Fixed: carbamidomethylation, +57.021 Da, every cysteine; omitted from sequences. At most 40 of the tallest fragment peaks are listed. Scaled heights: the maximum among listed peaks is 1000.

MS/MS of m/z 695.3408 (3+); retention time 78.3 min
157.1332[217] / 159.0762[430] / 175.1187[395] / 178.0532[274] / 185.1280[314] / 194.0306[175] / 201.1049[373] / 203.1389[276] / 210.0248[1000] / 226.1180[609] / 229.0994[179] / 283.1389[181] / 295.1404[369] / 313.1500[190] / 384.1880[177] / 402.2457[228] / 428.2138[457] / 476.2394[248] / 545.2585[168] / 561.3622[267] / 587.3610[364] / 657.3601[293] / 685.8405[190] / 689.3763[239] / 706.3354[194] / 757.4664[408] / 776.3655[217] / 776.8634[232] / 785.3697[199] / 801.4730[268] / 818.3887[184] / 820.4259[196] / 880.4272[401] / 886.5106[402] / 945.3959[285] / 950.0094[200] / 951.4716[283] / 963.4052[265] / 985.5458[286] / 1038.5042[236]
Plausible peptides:
- MPPRTPAEASSTGQTGPQSAL (fairly high, 90%)
Formula: C86H142N26O32S; Calculated mass: 2083.0004 Da; Share of listed intensity explained: 32%; Cleavages seen: 7 of 20; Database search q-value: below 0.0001; Organism: Homo sapiens; Measured neutral mass: 2083.001 Da; Residues whose order the peaks leave open: M1-P2, P3-E8, S11-Q14, T15-G16, P17-S19, A20-L21
Labelled peaks:
201.1049	a(2)
203.1389	y(2)
229.0994	b(2)
283.1389	internal GPQ
295.1404	internal PQS-H2O
313.1500	internal PQS
384.1880	internal QTGP
476.2394	b(9)^2+
706.3354	b(14)^2+
776.3655	b(16)-H2O^2+
776.8634	b(16)-NH3^2+
785.3697	b(16)^2+
880.4272	b(8)
951.4716	b(9)
1038.5042	b(10)
Looks chimeric with: IAEQQKAQAEVEGLGKGVAR (3+, m/z 694.72): y(1) 175.1187, b(2) 185.1280, y(4) 402.2457, y(6) 587.3610, y(8) 757.4664, y(9) 886.5106

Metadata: The study covers Homo sapiens and Mus musculus. The digest was prepared with trypsin. The spectra were recorded on Q Exactive.